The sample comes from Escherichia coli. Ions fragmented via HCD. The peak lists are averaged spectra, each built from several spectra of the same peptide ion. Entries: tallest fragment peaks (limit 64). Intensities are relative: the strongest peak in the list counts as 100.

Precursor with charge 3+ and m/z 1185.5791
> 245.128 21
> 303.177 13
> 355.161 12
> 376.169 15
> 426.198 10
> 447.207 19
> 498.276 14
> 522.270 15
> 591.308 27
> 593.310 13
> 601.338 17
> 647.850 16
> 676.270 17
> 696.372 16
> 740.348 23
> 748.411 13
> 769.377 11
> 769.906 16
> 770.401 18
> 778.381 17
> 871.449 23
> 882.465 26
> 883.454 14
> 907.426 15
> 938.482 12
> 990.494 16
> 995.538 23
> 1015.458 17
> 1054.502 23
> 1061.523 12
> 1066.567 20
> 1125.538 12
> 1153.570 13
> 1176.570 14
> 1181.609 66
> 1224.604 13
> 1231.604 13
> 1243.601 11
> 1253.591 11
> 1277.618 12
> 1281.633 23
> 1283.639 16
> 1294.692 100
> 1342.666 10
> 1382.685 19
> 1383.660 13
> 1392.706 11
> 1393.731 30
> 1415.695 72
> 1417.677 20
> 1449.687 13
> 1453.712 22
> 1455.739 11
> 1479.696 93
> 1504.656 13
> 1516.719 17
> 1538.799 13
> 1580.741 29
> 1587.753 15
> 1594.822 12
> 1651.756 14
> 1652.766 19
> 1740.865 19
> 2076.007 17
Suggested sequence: RGAPNC[Carbamidomethyl]LLLADLPFMAYATPEQAFENAATVM[Oxidation]R
Conf.: high
Calculated monoisotopic mass: 3553.7156 Da; Explained intensity: 68%; Source protein: 3-methyl-2-oxobutanoate hydroxymethyltransferase (panB, P31057); Protein positions: 74-105; Taxon: Escherichia coli; Order not fixed by the main ion series: R1-L7, M15-A16, P20-E21, N26-A27, T29-R32
Marked peaks:
m/z 1294.692: b12
m/z 1479.696: y13
m/z 1415.695: y13-CH4SO
m/z 1181.609: b11
m/z 1580.741: y14
m/z 591.308: b11++
m/z 882.465: b8
m/z 1054.502: y9
m/z 740.348: y13++
m/z 995.538: b9
m/z 245.128: internal-PF
m/z 1066.567: b10
m/z 1740.865: b16
m/z 447.207: internal-PFMA
m/z 1652.766: y15 M+1
m/z 770.401: b14++ M+1
m/z 2076.007: b19
m/z 778.381: y7
m/z 1516.719: y14-CH4SO
m/z 769.906: b14++
m/z 990.494: y9-CH4SO
m/z 647.850: b12++
m/z 696.372: b13++
m/z 376.169: internal-PFM
m/z 522.270: y4
m/z 907.426: y8
m/z 1651.756: y15
m/z 883.454: b8 M+1
m/z 498.276: b9++
m/z 593.310: y5
m/z 1538.799: b14
m/z 355.161: internal-PEQ
m/z 1061.523: y10-CH4SO
m/z 1125.538: y10
m/z 1253.591: y11
m/z 769.377: b7
m/z 426.198: internal-PEQA